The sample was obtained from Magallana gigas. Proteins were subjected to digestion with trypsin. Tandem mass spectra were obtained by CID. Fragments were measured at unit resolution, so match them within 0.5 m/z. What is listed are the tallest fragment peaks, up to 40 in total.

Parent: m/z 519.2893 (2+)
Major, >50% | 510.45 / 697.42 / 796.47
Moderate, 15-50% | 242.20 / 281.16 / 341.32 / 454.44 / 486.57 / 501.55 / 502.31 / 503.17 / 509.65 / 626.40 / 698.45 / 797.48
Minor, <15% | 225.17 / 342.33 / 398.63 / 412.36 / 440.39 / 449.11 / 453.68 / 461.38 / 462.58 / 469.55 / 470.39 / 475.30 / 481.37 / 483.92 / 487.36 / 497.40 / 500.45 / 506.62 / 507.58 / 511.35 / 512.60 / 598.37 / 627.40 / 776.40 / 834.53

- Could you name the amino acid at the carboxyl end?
  K (lysine).

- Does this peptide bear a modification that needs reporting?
  No, there is none to report.

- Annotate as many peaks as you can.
  440.39 [y4], 626.40 [y6 +GE], 697.42 [y7 +A], 796.47 [y8 +V], 242.20 [b2 +LQ], 412.36 [b4 +VA], 598.37 [b6 +GE], 834.53 [b8 +VH], 225.17 [b2-NH3], 341.32 [b3 or y3], 510.45 [precursor-H2O²⁺], 627.40 [y6 M+1], 698.45 [y7 M+1], 797.48 [y8 M+1]

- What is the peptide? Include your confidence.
  * LQVAGEVHGK | confident

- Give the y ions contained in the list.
  y4, y6, y7 and y8.

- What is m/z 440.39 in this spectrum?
  For m/z 440.39, the assignment is y4: the last 4 residues (VHGK), charge 1+.

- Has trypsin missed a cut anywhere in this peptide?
  The peptide contains none.